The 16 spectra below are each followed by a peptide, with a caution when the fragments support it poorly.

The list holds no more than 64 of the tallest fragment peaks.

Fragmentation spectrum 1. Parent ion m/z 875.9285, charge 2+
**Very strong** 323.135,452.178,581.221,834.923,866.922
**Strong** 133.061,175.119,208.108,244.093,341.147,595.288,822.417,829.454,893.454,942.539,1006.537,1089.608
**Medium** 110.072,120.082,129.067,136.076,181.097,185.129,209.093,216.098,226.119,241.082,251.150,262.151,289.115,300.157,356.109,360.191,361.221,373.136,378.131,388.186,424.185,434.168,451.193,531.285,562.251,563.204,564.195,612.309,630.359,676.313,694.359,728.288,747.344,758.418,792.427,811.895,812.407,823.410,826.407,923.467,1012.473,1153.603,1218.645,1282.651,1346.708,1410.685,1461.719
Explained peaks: 175.12 y1 +R, 262.15 y2 +S, 361.22 y3 +V, 595.29 y5 +SM[Oxidation], 694.36 y6 +V, 822.42 y7 +Q, 893.45 y8 +A, 1006.54 y9 +L, 1153.60 y10 +F, 1282.65 y11 +E, 811.90 y14++ +PDQ, 226.12 b2 +QP, 341.15 b3 +D, 630.36 y6-CH4SO, 758.42 y7-CH4SO, 829.45 y8-CH4SO, 942.54 y9-CH4SO, 1089.61 y10-CH4SO, 1218.65 y11-CH4SO, 1346.71 y12-CH4SO, 208.11 b2-H2O, 209.09 b2-NH3, 323.14 b3-H2O, 451.19 b4-H2O, 452.18 b4-NH3, 581.22 b5-NH3, 728.29 b6-NH3, 866.92 precursor-H2O++, 185.13 int(LA), 216.10 int(DQ-CO), 244.09 int(DQ), 373.14 int(DQE), 120.08 immonium F
Proposed peptides:
1. QPDQEFLAQVSM[Oxidation]VSR, fairly high
Precursor mass error: +3.9 ppm; Bonds covered: 13 of 14; Precursor neutral mass: 1749.842 Da

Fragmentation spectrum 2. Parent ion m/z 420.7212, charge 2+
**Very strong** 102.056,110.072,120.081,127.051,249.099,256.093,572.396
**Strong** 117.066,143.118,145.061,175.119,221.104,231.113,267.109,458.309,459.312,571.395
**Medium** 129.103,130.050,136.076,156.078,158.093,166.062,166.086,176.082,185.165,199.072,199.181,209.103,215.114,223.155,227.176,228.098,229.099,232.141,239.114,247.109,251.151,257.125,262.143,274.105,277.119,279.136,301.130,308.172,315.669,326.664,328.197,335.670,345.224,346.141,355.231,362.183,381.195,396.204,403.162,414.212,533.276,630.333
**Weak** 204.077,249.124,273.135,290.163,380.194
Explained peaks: 257.13 y2 +HT, 533.28 y4 +YL, 335.67 y5++ +H, 308.17 b3 +GLH, 102.06 y1-H2O, 239.11 y2-H2O, 326.66 y5-H2O++, 290.16 b3-H2O, 143.12 a2, 414.21 int(LHY), 110.07 immonium H, 136.08 immonium Y
Proposed peptides:
1. GLHYLHT, fairly high
Precursor mass error: -1.4 ppm; Bonds covered: 3 of 6; Precursor neutral mass: 839.428 Da; Specificity: one end was not made by the enzyme

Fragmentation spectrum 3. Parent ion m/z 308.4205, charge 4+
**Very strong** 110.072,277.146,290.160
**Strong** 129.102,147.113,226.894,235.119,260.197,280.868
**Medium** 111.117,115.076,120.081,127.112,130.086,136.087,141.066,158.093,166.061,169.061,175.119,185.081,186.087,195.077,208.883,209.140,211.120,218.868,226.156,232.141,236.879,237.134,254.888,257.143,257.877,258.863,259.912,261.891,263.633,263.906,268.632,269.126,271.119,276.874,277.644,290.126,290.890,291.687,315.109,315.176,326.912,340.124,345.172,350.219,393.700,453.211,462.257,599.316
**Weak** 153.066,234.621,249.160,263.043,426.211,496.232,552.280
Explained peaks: 147.11 y1 +K, 260.20 y2 +I, 462.26 y4 +SD, 599.32 y5 +H, 186.09 b2 +AN, 257.14 b7+++, 129.10 y1-H2O, 130.09 y1-NH3, 169.06 b2-NH3, 158.09 a2, 340.12 int(HSD), 350.22 int(HVI), 453.21 int(IHSD), 110.07 immonium H
Proposed peptides:
1. ANPHVIHSDIK, medium
Precursor neutral mass: 1229.653 Da

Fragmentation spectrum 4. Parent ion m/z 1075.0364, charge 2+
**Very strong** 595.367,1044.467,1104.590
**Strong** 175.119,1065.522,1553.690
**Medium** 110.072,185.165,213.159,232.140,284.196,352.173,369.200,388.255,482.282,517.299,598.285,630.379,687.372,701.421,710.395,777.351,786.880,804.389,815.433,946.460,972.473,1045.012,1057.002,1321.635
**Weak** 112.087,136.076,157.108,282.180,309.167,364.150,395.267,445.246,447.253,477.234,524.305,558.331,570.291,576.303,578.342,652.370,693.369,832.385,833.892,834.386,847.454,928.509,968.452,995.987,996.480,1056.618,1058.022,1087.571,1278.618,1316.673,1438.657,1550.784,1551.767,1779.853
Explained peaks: 175.12 y1 +R, 232.14 y2 +G, 369.20 y3 +H, 482.28 y4 +L, 595.37 y5 +I, 710.40 y6 +D, 847.45 y7 +H, 1104.59 y10 +GSL, 213.16 b2 +VL, 284.20 b3 +A, 576.30 b5 +YE, 157.11 y1-H2O, 352.17 y3-NH3, 578.34 y5-NH3, 693.37 y6-NH3, 1087.57 y10-NH3, 185.17 a2, 364.15 int(AYE), 477.23 int(LAYE), 110.07 immonium H, 112.09 immonium R-NH3, 136.08 immonium Y
Proposed peptides:
1. VLAYEFATM[Oxidation]GSLHDILHGR via the M+3 peak, fairly high
Bonds covered: 11 of 18; Precursor neutral mass: 2148.058 Da (M+3 peak)

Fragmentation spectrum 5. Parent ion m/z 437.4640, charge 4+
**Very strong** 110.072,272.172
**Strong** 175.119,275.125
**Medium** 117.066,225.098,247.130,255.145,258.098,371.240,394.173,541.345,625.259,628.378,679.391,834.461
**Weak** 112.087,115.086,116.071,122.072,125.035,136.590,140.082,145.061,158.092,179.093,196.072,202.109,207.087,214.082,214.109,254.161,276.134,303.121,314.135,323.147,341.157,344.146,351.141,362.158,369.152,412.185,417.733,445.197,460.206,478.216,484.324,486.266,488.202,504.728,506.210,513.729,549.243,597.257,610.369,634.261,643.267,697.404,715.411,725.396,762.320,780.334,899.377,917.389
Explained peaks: 175.12 y1 +R, 715.41 y5, 225.10 b2 +HS, 362.16 b3 +H, 917.39 b8, 158.09 y1-NH3, 207.09 b2-H2O, 344.15 b3-H2O, 899.38 b8-H2O, 412.19 int(HHH), 549.24 int(HHHH), 110.07 immonium H, 112.09 immonium R-NH3
Proposed peptides:
1. HSHHHHGSNRNNRR via the M+1 peak, medium
Precursor neutral mass: 1745.827 Da (M+1 peak)

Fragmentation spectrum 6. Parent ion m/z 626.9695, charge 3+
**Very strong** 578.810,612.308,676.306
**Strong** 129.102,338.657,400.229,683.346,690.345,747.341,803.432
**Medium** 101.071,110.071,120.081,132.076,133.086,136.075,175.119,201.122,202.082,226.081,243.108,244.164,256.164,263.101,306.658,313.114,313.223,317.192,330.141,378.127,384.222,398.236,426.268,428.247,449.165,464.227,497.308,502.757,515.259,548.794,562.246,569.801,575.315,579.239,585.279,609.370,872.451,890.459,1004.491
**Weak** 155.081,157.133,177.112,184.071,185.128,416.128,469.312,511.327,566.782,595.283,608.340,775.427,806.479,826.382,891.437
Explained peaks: 175.12 y1 +R, 317.19 y3 +AA, 464.23 y4 +M[Oxidation], 676.31 y6 +PD, 338.66 y6++, 747.34 y7 +A, 595.28 y11++, 313.22 b3 +KIA, 428.25 b4 +D, 575.32 b5 +F, 690.35 b6 +D, 803.43 b7 +L, 890.46 b8 +S, 1004.49 b9 +N, 502.76 b9++, 566.78 b10++ +Q, 400.23 y4-CH4SO, 515.26 y5-CH4SO, 612.31 y6-CH4SO, 306.66 y6-CH4SO++, 330.14 y6-NH3++, 683.35 y7-CH4SO, 872.45 b8-H2O, 775.43 a7, 378.13 int(DFD), 449.17 int(ADFD), 101.07 immonium Q, 120.08 immonium F
Proposed peptides:
1. KIADFDLSNQAPDM[Oxidation]AAR, high
Precursor mass error: -4.0 ppm; Bonds covered: 12 of 16; Precursor neutral mass: 1877.887 Da; Specificity: one end was not made by the enzyme

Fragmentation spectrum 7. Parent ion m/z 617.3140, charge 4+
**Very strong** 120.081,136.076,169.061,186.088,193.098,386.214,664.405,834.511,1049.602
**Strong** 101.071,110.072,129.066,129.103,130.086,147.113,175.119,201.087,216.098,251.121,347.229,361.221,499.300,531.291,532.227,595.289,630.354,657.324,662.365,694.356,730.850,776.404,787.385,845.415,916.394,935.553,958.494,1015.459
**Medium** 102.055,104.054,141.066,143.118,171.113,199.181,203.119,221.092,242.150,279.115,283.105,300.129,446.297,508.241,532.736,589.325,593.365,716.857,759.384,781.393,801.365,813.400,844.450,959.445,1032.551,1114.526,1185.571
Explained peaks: 175.12 y1 +R, 361.22 y3 +VS, 595.29 y5 +SM[Oxidation], 694.36 y6 +V, 844.45 b7, 657.32 b11++, 730.85 b12++ +F, 787.39 b13++ +L, 531.29 y5-CH4SO, 630.35 y6-CH4SO, 101.07 immonium Q, 102.06 immonium E, 104.05 immonium M, 120.08 immonium F
Proposed peptides:
1. KLDSSK[Carbamidomethyl]QPDQEFLAQVSM[Oxidation]VSR, very low
Precursor neutral mass: 2465.227 Da

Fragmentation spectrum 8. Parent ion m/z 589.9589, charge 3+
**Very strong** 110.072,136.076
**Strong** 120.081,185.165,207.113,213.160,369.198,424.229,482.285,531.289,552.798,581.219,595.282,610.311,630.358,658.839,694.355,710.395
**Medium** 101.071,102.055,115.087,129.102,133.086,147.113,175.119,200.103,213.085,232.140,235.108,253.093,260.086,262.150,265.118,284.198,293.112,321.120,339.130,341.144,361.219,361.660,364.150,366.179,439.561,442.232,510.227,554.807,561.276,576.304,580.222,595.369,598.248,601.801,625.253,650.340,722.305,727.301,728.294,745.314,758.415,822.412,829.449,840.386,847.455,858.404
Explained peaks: 175.12 y1 +R, 262.15 y2 +S, 361.22 y3 +V, 595.28 y5 +SM[Oxidation], 694.36 y6 +V, 822.41 y7 +Q, 341.14 b3 +QPD, 598.25 b5 +QE, 745.31 b6 +F, 858.40 b7 +L, 531.29 y5-CH4SO, 630.36 y6-CH4SO, 758.42 y7-CH4SO, 581.22 b5-NH3, 727.30 b6-H2O, 728.29 b6-NH3, 840.39 b7-H2O, 101.07 a1, 102.06 immonium E, 120.08 immonium F
Proposed peptides:
1. QPDQEFLSQVSM[Oxidation]VSR via the M+1 peak, fairly high
Bonds covered: 10 of 14; Precursor neutral mass: 1766.855 Da (M+1 peak)

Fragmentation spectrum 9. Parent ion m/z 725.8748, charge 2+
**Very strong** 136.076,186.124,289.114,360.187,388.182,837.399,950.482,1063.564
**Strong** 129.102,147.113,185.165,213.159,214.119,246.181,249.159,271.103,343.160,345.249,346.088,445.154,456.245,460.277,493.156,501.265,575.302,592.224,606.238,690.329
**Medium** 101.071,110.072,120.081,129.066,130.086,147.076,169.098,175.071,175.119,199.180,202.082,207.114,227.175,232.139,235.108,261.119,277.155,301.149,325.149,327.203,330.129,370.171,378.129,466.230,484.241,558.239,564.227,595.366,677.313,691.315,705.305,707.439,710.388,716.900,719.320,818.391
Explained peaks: 147.11 y1 +K, 690.33 y6, 837.40 y7 +F, 950.48 y8 +L, 1063.56 y9 +L, 175.07 b2 +SS, 289.11 b3 +N, 388.18 b4 +V, 501.27 b5 +L, 129.10 y1-H2O, 130.09 y1-NH3, 271.10 b3-H2O, 370.17 b4-H2O, 484.24 b5-NH3, 147.08 a2, 261.12 a3, 360.19 a4, 301.15 int(SNV), 327.20 int(NVL), 330.13 int(DDV), 120.08 immonium F
Proposed peptides:
1. SSNVLLFE[Methyl]DDVAK, very low
2. SSNVLLFED[Methyl]DVAK, very low
3. SSNVLLFEDD[Methyl]VAK, very low
The peaks do not settle the modification site.
Precursor neutral mass: 1449.735 Da

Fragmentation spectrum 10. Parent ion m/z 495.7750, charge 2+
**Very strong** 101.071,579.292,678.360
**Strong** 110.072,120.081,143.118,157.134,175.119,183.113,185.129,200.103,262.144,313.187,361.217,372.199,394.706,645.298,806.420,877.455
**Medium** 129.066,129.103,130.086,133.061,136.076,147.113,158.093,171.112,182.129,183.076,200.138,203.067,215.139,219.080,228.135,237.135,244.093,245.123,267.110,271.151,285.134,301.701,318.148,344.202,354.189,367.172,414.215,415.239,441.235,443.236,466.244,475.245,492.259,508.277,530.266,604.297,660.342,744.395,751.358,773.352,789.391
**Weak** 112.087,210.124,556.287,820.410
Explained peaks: 175.12 y1 +R, 361.22 y3 +VS, 492.26 y4 +M, 579.29 y5 +S, 678.36 y6 +V, 806.42 y7 +Q, 877.46 y8 +A, 185.13 b2 +LA, 313.19 b3 +Q, 158.09 y1-NH3, 245.12 y2-NH3, 789.39 y7-NH3, 394.71 y7-H2O++, 157.13 a2, 200.10 int(AQ), 200.14 int(QV-CO), 219.08 int(SM), 228.14 int(QV), 318.15 int(VSM), 101.07 immonium Q, 112.09 immonium R-NH3
Proposed peptides:
1. LAQVSMVSR, high
Precursor mass error: +2.7 ppm; Bonds covered: 7 of 8; Precursor neutral mass: 989.535 Da; Specificity: one end was not made by the enzyme

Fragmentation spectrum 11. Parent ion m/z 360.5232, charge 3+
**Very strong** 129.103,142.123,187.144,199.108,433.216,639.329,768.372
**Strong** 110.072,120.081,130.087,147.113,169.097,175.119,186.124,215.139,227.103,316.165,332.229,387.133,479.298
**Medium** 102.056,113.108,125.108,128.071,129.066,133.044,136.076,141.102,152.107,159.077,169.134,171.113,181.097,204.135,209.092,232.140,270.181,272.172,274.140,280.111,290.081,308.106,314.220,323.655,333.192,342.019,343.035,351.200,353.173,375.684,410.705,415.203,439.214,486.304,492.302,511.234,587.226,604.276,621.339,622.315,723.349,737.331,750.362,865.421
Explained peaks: 147.11 y1 +K, 332.23 y2 +K[Carbamidomethyl], 479.30 y3 +F, 639.33 y4 +C[Carbamidomethyl], 768.37 y5 +E, 865.42 y6 +P, 433.22 y6++, 215.14 b2 +IT, 129.10 y1-H2O, 130.09 y1-NH3, 314.22 y2-H2O, 750.36 y5-H2O, 375.68 y5-H2O++, 187.14 a2, 387.13 int(PEC[Carbamidomethyl]), 102.06 immonium E, 120.08 immonium F, 133.04 immonium C(cam)
Proposed peptides:
1. ITPEC[Carbamidomethyl]FK[Carbamidomethyl]K, medium
Precursor neutral mass: 1078.548 Da

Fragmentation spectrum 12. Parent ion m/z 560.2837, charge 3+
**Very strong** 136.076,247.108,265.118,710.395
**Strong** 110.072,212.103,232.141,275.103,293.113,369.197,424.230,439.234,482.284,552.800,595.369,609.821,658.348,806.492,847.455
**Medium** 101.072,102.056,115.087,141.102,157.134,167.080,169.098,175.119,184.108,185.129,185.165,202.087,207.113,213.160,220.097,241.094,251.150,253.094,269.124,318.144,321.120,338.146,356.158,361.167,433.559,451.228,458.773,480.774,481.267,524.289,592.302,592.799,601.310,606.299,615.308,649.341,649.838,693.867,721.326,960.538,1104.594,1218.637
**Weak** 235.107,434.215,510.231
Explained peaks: 175.12 y1 +R, 232.14 y2 +G, 369.20 y3 +H, 482.28 y4 +L, 595.37 y5 +I, 710.40 y6 +D, 847.46 y7 +H, 424.23 y7++, 960.54 y8 +L, 480.77 y8++, 524.29 y9++ +S, 1104.59 y10 +G, 552.80 y10++, 1218.64 y11 +N, 609.82 y11++, 658.35 y12++ +P, 439.23 y12+++, 693.87 y13++ +A, 293.11 b2 +EY, 601.31 y11-NH3++, 649.34 y12-H2O++, 649.84 y12-NH3++, 275.10 b2-H2O, 102.06 a1, 265.12 a2, 141.10 int(AP-CO), 169.10 int(AP), 184.11 int(PN-CO), 207.11 int(YA-CO), 212.10 int(PN), 235.11 int(YA), 251.15 int(LH), 253.09 int(HD), 269.12 int(PNG), 356.16 int(PNGS), 606.30 int(PNGSLH), 110.07 immonium H, 136.08 immonium Y
Proposed peptides:
1. EYAPNGSLHDILHGR, high
Precursor mass error: +4.1 ppm; Bonds covered: 13 of 14; Precursor neutral mass: 1677.829 Da; Specificity: one end was not made by the enzyme

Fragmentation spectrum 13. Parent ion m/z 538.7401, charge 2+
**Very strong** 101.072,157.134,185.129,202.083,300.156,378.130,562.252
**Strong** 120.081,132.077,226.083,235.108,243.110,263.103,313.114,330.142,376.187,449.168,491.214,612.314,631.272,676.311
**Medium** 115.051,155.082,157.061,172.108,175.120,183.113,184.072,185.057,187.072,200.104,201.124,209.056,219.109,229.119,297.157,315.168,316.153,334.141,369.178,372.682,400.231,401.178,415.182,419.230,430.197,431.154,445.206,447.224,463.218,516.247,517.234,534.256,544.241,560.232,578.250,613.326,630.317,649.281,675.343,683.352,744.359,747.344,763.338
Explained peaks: 175.12 y1 +R, 676.31 y6, 747.34 y7 +A, 202.08 b2 +SN, 330.14 b3 +Q, 401.18 b4 +A, 400.23 y4-CH4SO, 612.31 y6-CH4SO, 683.35 y7-CH4SO, 184.07 b2-H2O, 185.06 b2-NH3, 313.11 b3-NH3, 101.07 immonium Q
Proposed peptides:
1. SNQAPDM[Oxidation]AAR, low
Precursor neutral mass: 1075.466 Da

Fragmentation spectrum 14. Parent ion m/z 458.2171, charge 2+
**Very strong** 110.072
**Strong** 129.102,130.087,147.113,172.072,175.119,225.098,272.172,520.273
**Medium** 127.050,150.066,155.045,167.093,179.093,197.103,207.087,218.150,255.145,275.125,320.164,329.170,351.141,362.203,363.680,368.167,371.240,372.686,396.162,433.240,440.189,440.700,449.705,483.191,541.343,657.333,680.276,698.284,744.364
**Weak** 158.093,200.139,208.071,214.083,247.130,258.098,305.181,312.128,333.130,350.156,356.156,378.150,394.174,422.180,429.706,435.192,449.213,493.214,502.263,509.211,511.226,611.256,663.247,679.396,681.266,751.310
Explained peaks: 147.11 y1 +K, 218.15 y2 +A, 305.18 y3 +S, 362.20 y4 +G, 433.24 y5 +A, 520.27 y6 +S, 657.33 y7 +H, 329.17 y7++, 744.36 y8 +S, 372.69 y8++, 429.71 y9++ +N, 172.07 b2 +GN, 396.16 b4 +SH, 483.19 b5 +S, 611.26 b7 +AG, 698.28 b8 +S, 129.10 y1-H2O, 130.09 y1-NH3, 200.14 y2-H2O, 502.26 y6-H2O, 320.16 y7-H2O++, 363.68 y8-H2O++, 155.05 b2-NH3, 378.15 b4-H2O, 680.28 b8-H2O, 751.31 b9-H2O, 368.17 a4, 449.21 precursor-H2O++, 449.71 precursor-NH3++, 197.10 int(SH-CO), 207.09 int(SH-H2O), 225.10 int(SH), 312.13 int(SHS), 110.07 immonium H
Proposed peptides:
1. GNSHSAGSAK, high
Precursor mass error: -1.0 ppm; Bonds covered: 9 of 9; Precursor neutral mass: 914.420 Da; Specificity: one end was not made by the enzyme

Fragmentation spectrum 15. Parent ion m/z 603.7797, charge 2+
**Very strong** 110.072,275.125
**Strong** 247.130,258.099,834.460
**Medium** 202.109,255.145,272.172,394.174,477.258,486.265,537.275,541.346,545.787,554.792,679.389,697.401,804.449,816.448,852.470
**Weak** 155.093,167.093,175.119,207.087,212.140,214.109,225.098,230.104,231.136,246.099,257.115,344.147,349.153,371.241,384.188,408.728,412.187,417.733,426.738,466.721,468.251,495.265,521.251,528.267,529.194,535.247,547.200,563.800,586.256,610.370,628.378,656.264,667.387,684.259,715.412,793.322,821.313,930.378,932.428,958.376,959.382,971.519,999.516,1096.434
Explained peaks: none
Proposed peptides: no reliable match
Precursor neutral mass: 1205.545 Da

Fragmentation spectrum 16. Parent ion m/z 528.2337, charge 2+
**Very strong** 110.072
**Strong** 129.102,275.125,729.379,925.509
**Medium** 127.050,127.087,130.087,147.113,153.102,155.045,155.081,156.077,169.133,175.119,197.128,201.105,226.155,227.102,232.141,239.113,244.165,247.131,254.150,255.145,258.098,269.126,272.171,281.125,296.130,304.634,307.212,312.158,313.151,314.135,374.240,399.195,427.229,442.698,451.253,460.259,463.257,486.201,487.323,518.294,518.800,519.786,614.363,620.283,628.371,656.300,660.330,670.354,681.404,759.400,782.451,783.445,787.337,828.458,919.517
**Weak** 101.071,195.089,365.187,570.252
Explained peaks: 156.08 y1 +H, 255.15 y2 +V, 656.30 y6, 787.34 y7 +M, 442.70 y8++ +P, 269.13 b3 +GNP, 155.05 b2-NH3, 101.07 immonium Q, 110.07 immonium H
Proposed peptides:
1. GNPMSEQGVH, medium
Precursor neutral mass: 1054.453 Da

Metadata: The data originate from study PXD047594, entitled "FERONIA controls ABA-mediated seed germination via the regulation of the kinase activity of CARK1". organism=Arabidopsis thaliana. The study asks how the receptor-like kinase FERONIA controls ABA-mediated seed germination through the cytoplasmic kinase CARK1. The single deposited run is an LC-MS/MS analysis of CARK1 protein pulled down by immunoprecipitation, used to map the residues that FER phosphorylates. Experimental condition: material: immunoprecipitated protein; extract: immunoprecipitation, tryptic digest. Digestion of the proteins employed trypsin. The instrument in this experiment was Q Exactive HF; ions were fragmented by HCD.